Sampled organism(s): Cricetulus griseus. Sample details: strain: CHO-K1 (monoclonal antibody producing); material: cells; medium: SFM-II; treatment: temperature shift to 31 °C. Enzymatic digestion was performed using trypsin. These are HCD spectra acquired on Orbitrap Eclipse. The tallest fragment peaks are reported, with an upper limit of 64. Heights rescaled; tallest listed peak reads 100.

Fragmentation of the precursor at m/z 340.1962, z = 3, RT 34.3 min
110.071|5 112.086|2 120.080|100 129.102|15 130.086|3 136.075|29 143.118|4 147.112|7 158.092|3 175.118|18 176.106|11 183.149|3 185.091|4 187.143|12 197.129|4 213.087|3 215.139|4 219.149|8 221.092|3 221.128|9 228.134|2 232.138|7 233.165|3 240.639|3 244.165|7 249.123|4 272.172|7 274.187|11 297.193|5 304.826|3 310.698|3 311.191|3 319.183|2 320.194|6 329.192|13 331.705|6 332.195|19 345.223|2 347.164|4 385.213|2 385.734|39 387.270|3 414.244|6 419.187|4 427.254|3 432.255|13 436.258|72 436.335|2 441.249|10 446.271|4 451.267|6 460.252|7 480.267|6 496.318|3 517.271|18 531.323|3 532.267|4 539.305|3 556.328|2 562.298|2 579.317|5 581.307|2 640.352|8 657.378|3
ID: FTITQRPR
Assignment confidence: 99%
Alternatives: none
Calculated mass: 1017.5720 Da
Precursor mass error: -5.1 ppm
Intensity explained: 52%
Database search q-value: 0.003
Measured neutral mass: 1017.567 Da
Order not shown by the fragments: Q5-R6
Fragment annotation:
m/z 112.086: Imm-R-17
m/z 120.080: Imm-F
m/z 158.092: y1-17
m/z 175.118: y1
m/z 187.143: int TI-28
m/z 197.129: int TI-18
m/z 215.139: int TI
m/z 221.128: a2
m/z 249.123: b2
m/z 272.172: y2
m/z 329.192: y5(2+)
m/z 385.734: y6(2+)
m/z 427.254: y7-18(2+)
m/z 436.258: y7(2+)
m/z 539.305: y4-17
m/z 556.328: y4
m/z 640.352: y5-17
m/z 657.378: y5